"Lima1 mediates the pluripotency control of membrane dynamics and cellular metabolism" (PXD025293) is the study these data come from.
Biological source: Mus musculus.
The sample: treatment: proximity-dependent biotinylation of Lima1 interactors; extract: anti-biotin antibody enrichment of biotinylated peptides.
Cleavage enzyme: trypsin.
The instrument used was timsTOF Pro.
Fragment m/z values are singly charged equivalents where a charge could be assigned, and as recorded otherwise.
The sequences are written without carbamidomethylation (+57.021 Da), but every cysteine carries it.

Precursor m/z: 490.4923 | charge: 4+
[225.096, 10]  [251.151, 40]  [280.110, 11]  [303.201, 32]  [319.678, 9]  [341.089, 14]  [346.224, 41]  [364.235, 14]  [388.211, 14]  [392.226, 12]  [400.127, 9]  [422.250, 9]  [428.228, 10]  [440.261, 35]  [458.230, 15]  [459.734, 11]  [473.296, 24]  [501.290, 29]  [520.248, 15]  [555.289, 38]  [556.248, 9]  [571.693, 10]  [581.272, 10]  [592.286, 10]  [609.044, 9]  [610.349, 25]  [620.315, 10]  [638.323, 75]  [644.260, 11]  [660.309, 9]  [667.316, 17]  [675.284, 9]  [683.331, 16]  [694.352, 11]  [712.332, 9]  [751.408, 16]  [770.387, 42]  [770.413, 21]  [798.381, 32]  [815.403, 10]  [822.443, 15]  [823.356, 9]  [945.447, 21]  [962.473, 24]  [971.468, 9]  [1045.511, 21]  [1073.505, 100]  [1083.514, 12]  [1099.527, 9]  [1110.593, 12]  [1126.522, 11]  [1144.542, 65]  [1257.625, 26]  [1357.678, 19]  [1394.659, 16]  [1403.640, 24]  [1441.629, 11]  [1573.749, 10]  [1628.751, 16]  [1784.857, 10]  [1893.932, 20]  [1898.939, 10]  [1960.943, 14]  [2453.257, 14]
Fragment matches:
| m/z | ion |
|---|---|
| 303.201 | y3 +GVK |
| 440.261 | y4 +H |
| 555.289 | y5 +D |
| 815.403 | y7 +LM[+15.9949] |
| 251.151 | b2 +HL |
| 364.235 | b3 +L |
| 501.290 | b4 +H |
| 319.678 | b5++ +H |
| 798.381 | b6 +C |
| 945.447 | b7 +F |
| 1073.505 | b8 +Q |
| 1144.542 | b9 +A |
| 1257.625 | b10 +L |
| 422.250 | y4-H2O |
| 638.323 | y6-CH4SO |
| 751.408 | y7-CH4SO |
| 822.443 | y8-CH4SO |
| 1394.659 | y12-CH4SO |
| 1441.629 | y12-NH3 |
| 346.224 | b3-H2O |
| 1126.522 | b9-H2O |
| 620.315 | b10-H2O++ |
| 473.296 | a4 |
| 770.387 | a6 |
| 1045.511 | a8 |
| 388.211 | int(LHH) |
| 400.127 | int(M[+15.9949]DH) |
Peptide candidates:
1) HLLHHCFQALM[+15.9949]DHGVK [99%]
Modifications: oxidation on M11 | Theoretical neutral mass: 1957.9403 Da | Error: -0.1 ppm | Bond coverage: 12 of 15 | Protein's organism: Mus musculus | Order taken from the database: H1-L2, G14-K16